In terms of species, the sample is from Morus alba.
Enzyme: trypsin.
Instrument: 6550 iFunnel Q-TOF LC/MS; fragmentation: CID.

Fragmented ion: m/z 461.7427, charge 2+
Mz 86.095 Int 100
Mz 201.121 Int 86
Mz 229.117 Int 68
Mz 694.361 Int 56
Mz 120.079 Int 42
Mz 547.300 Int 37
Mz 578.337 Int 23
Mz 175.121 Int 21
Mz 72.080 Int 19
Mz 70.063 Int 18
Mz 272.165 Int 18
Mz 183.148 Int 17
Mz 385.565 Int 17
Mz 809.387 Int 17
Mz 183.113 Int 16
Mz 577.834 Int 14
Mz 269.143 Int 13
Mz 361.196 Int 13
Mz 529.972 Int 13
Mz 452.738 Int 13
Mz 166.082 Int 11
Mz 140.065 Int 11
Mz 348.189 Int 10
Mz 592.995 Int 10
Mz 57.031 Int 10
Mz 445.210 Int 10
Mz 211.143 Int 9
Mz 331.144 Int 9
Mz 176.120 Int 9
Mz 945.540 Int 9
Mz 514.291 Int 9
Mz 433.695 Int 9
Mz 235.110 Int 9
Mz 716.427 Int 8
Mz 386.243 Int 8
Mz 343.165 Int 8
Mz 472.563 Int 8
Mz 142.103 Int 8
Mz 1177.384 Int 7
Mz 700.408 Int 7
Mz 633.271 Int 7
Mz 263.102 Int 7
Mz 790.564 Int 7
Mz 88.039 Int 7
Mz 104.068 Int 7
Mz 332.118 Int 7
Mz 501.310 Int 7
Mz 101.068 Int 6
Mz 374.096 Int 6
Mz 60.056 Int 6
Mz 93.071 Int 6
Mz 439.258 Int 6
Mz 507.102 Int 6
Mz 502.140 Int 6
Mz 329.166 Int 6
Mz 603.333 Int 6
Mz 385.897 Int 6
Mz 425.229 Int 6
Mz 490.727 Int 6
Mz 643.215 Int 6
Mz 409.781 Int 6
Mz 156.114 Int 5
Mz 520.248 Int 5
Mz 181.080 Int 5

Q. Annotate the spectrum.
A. 175.121 -> y(1) +R; 361.196 -> y(2) +W; 547.300 -> y(4) +SV; 694.361 -> y(5) +F; 809.387 -> y(6) +D; 229.117 -> b(2) +LD; 445.210 -> b(4)-H2O; 201.121 -> a(2); 348.189 -> a(3); 452.738 -> p-H2O++; 263.102 -> internal-DF; 72.080 -> V immonium; 86.095 -> L/I immonium; 88.039 -> D immonium; 120.079 -> F immonium

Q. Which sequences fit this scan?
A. LDFSVWR
Probability correct: 95%

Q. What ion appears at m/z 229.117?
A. mz=229.117; ion=b(2); description=the first 2 residues (LD), charge 1+

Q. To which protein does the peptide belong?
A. Acetolactate synthase (L484_001099, W9R5V6, Morus notabilis), residues 431 to 437.